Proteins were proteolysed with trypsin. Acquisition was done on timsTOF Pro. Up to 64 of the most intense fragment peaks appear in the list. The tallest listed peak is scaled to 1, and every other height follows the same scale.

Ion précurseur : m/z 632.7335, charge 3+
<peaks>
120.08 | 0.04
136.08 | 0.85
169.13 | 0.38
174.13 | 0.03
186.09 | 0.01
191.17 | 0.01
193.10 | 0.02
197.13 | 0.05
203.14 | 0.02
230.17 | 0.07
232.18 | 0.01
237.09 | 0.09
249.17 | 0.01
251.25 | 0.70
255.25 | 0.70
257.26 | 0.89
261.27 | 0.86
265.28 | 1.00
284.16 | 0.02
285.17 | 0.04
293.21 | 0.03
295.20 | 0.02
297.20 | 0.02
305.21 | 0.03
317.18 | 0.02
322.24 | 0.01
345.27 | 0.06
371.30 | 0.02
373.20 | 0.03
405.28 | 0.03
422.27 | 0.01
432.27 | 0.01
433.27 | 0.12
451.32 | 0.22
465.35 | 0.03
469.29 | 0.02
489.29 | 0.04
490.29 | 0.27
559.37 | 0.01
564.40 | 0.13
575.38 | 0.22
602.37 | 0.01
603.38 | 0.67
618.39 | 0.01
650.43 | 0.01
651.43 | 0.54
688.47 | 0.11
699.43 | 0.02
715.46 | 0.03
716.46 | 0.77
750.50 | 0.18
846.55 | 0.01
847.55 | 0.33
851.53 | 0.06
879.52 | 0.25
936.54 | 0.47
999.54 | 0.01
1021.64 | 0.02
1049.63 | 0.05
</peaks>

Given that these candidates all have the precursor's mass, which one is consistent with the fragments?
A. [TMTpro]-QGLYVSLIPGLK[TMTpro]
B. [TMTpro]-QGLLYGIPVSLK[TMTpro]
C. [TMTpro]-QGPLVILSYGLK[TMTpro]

B, that is, [TMTpro]-QGLLYGIPVSLK[TMTpro]. Matched fragment ions of the b and y series: 5 for A, 12 for B and 4 for C.

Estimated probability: 99%
Fragment annotation:
136.08: immonium Y
716.46: b4
603.38: b3
651.43: y3
936.54: b6
169.13: PV-CO internal
847.55: y5
490.29: b2
879.52: b5
575.38: a3
451.32: y1
750.50: y4
564.40: y2
433.27: b1
688.47: a4
851.53: a5
197.13: PV internal
1049.63: b7
405.28: a1
305.21: cleaved tag
284.16: PVS internal
699.43: b4-NH3